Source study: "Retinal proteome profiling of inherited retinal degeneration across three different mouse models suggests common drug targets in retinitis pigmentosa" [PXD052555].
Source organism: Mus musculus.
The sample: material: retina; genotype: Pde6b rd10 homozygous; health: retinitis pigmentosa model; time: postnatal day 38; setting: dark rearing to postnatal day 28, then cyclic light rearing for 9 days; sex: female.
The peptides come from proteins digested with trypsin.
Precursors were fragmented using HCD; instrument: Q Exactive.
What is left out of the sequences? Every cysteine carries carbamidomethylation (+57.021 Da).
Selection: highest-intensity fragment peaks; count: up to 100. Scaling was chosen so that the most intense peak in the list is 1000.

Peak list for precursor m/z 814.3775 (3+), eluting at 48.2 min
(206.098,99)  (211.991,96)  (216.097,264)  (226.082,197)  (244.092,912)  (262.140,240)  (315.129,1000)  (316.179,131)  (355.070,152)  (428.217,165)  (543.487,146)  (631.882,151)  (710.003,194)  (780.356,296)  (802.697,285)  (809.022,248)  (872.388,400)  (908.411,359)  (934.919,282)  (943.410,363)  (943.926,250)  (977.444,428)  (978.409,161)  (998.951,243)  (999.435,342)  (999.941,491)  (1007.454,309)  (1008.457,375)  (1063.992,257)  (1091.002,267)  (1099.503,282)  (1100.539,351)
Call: NEAIQAAHDSVAQEGQCRVDDK (0.90)
Formula: C97H157N33O39S; Monoisotopic mass: 2440.1037 Da; Backbone bonds with an ion: 6 of 21; Protein: Ubiquitin carboxyl-terminal hydrolase isozyme L1 (Uchl1, Q9R0P9); Protein positions: 136-157; Species: Mus musculus; Measured neutral mass: 2440.111 Da; Residues whose order the peaks leave open: N1-E2, Q5-A7, H8-E14, G15-D20, D21-K22
Peak assignments:
m/z 315.129: b3
m/z 244.092: b2
m/z 977.444: y8
m/z 872.388: y15(2+)
m/z 1007.454: y18(2+)
m/z 1099.503: y20(2+)
m/z 934.919: y17-NH3(2+)
m/z 1091.002: y20-NH3(2+)
m/z 216.097: a2
m/z 1063.992: y19(2+)
m/z 998.951: y18-NH3(2+)
m/z 262.140: y2
m/z 226.082: b2-H2O
m/z 428.217: b4